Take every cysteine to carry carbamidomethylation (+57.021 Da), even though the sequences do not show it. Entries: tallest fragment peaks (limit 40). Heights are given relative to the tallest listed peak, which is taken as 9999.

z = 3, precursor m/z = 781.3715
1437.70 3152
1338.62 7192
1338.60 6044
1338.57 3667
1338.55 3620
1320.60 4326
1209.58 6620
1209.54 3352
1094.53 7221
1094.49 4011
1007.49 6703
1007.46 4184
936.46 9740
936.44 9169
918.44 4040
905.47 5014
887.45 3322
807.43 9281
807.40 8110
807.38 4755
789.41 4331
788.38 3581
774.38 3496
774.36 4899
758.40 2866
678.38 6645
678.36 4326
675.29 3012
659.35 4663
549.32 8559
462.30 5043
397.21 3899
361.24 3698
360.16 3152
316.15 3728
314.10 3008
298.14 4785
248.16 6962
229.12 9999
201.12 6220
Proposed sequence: VESVFETLVEDSAEEESTLTK (firm, 99%)
Chemical formula: C100H160N22O42 | Calculated mass: 2341.1060 Da | Precursor mass error: -5.7 ppm | Intensity explained: 59% | Bonds covered: 14 of 20 | Protein: Hypoxia up-regulated protein 1 (HYOU1, Q9Y4L1) | Organism: Homo sapiens | Precursor neutral mass: 2341.093 Da
Fragment annotation: 248.16 -> y2 | 361.24 -> y3 | 462.30 -> y4 | 549.32 -> y5 | 678.36 -> y6 | 807.40 -> y7 | 936.46 -> y8 | 1007.49 -> y9 | 1094.53 -> y10 | 1209.54 -> y11 | 1338.60 -> y12 | 229.12 -> b2 | 316.15 -> b3 | 905.47 -> b8 | 789.41 -> y7-H2O | 918.44 -> y8-H2O | 1320.60 -> y12-H2O | 298.14 -> b3-H2O | 397.21 -> b4-H2O | 774.36 -> b7-H2O | 887.45 -> b8-H2O | 201.12 -> a2

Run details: The analysed material came from Homo sapiens. Sample conditions: strain: induced pluripotent stem cell line 606A1, passage 46; material: cell lysate. The digest was prepared with trypsin. The mass spectrometer was TripleTOF 5600.